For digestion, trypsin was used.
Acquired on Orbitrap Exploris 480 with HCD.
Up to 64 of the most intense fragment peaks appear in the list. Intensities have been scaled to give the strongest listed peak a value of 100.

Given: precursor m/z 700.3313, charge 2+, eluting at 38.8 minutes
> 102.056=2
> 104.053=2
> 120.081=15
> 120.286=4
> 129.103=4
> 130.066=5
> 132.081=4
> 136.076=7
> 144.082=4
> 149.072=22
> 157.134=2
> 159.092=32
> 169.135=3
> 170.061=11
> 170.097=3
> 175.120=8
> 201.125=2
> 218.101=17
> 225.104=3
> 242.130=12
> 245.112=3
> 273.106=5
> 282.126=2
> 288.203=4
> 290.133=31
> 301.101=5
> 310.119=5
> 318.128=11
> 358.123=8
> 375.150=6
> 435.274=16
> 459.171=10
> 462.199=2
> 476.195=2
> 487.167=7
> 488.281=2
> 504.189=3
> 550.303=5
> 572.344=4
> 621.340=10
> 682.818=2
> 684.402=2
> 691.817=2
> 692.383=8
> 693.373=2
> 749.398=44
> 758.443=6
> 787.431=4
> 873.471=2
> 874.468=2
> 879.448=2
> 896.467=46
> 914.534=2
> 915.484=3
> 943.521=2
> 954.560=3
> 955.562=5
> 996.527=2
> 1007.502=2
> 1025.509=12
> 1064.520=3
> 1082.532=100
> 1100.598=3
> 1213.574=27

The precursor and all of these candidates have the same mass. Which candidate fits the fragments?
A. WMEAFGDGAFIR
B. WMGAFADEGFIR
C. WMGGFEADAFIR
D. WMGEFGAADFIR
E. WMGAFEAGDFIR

D, sequence WMGEFGAADFIR. b and y ions with a match: 6 for A, 9 for B, 10 for C, 14 for D and 9 for E.

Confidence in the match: 99%
Peak identities: y10 at 1082.532 | y8 at 896.467 | y7 at 749.398 | immonium W at 159.092 | a2 at 290.133 | y11 at 1213.574 | y3 at 435.274 | immonium F at 120.081 | y9 at 1025.509 | b2 at 318.128 | y5 at 621.340 | y1 at 175.120 | y6 at 692.383 | b3 at 375.150 | y4 at 550.303 | y2 at 288.203 | b4 at 504.189 | y10-H2O at 1064.520 | y9-H2O at 1007.502 | immonium M at 104.053 | prec-NH3++ at 691.817 | y8-NH3 at 879.448 | a4 at 476.195 | immonium E at 102.056